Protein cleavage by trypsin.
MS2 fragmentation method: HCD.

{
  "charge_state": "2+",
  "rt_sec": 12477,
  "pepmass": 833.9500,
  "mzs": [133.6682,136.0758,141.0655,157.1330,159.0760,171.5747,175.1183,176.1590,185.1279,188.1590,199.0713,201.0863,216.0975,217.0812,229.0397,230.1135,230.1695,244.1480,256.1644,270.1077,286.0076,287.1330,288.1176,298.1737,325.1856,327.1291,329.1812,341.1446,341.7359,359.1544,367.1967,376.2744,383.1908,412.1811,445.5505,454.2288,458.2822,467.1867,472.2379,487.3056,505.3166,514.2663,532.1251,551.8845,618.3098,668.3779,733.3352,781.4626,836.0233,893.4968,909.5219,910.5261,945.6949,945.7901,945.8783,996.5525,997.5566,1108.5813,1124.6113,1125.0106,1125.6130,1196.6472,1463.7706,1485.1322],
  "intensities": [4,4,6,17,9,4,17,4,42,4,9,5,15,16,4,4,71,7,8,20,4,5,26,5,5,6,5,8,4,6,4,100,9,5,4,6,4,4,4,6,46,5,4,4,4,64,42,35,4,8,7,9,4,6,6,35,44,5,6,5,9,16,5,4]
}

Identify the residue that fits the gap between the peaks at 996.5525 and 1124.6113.
Observed 128.0588, residue mass 128.0586, matched to glutamine (Q).

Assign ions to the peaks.
136.0758: Imm-Y; 141.0655: int(AS-H2O); 157.1330: a2; 159.0760: int(AS); 185.1279: b2; 199.0713: int(SE-H2O); 201.0863: int(EA); 216.0975: int(QS); 217.0812: int(SE); 230.1135: int(AAS); 230.1695: tag ion; 256.1644: b3; 270.1077: int(ASE-H2O); 287.1330: int(AQS); 288.1176: int(ASE); 325.1856: b4-H2O; 329.1812: int(SQL); 359.1544: int(AASE); 376.2744: y1; 454.2288: b5-H2O; 472.2379: b5; 487.3056: y2-H2O; 505.3166: y2; 668.3779: y3; 781.4626: y4; 909.5219: y5; 996.5525: y6; 997.5566: y6 13C; 1124.6113: y7

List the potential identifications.
LAASEAQSQLYEK[TMT6plex]
Reliability: firm, 99%

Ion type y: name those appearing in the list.
y1, y2, y3, y4, y5, y6 and y7.

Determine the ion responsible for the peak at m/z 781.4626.
Identity of m/z 781.4626: y4 - the last 4 residues (LYEK), charge 1+.

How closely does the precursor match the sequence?
Calculation gives m/z 833.9461, hence an error of +4.7 ppm.